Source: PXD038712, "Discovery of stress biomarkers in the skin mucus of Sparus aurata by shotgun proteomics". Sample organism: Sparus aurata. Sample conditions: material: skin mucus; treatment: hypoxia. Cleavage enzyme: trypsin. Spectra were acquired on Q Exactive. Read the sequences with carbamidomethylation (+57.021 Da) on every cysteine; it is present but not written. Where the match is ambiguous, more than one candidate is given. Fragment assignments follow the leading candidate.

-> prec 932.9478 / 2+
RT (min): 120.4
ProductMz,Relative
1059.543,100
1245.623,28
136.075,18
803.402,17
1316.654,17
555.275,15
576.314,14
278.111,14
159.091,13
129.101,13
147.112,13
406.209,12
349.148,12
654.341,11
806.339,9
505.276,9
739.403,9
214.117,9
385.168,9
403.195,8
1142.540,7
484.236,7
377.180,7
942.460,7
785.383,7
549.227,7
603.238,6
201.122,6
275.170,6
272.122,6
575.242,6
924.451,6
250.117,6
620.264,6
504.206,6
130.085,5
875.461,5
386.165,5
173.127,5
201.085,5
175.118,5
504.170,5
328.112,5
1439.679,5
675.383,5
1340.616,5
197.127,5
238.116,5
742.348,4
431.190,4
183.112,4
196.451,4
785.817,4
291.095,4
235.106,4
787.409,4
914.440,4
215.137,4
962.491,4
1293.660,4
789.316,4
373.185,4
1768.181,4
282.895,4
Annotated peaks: 147.112: y_1 +K, 275.170: y_3 +GA, 406.209: y_4 +M, 505.276: y_5 +V, 576.314: y_6 +A, 675.383: y_7 +V, 875.461: y_9 +AE, 962.491: y_10 +S, 1059.543: y_11 +P, 1245.623: y_12 +W, 1316.654: y_13 +A, 272.122: b_3 +GDV, 386.165: b_4 +N, 549.227: b_5 +Y, 620.264: b_6 +A, 806.339: b_7 +W, 129.101: y_1-H2O, 130.085: y_1-NH3, 201.122: y_2-NH3, 603.238: b_6-NH3, 789.316: b_7-NH3, 201.085: internal-AE, 214.117: internal-VN, 235.106: internal-YA, 250.117: internal-NY-CO, 278.111: internal-NY, 349.148: internal-NYA, 377.180: internal-VNY, 385.168: internal-PSAE, 484.236: internal-PSAEV, 555.275: internal-PSAEVA, 136.075: Y immonium, 159.091: W immonium
Proposed sequence: GDVNYAWPSAEVAVMGAK (confident, 99%)
Modified residues: none | Calculated monoisotopic mass: 1863.8825 Da | Mass error: -0.8 ppm | Bond coverage: 13 of 17 | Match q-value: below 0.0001